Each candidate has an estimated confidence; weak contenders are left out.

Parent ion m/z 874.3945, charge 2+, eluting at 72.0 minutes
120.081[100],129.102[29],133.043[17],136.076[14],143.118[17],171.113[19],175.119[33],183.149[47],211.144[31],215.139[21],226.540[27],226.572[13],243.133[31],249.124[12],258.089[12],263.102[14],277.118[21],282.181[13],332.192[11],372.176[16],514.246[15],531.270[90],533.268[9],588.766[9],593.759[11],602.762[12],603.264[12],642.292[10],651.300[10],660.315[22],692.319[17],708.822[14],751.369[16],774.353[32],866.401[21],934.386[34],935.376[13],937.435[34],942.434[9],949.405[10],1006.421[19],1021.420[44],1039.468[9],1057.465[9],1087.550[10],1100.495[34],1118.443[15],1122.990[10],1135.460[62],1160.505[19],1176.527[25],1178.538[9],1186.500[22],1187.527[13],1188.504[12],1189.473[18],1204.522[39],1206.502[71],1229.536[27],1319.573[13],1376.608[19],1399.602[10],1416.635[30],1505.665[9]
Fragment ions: immonium F 120.081; y8 937.435; y9 1100.495; y1 175.119; b2 243.133; y10 1229.536; y7 866.401; a2 215.139; y11 1376.608; b3 372.176; y6 751.369; immonium Y 136.076; y12 1505.665
Best match: IEEFEYADTFEQAR (very strong, 99%)
Precursor error: +0.4 ppm; Intensity explained: 26%; Backbone bonds with an ion: 8 of 13; Precursor neutral mass: 1746.774 Da

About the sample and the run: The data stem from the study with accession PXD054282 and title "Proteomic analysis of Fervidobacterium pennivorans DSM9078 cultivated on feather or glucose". Derived from Fervidobacterium pennivorans DSM 9078. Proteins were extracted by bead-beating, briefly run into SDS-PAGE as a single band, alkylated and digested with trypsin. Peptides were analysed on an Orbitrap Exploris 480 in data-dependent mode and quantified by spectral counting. The sample: strain: DSM 9078; genome: CP003260. For digestion, trypsin was used. Instrument for these spectra: Orbitrap Exploris 480.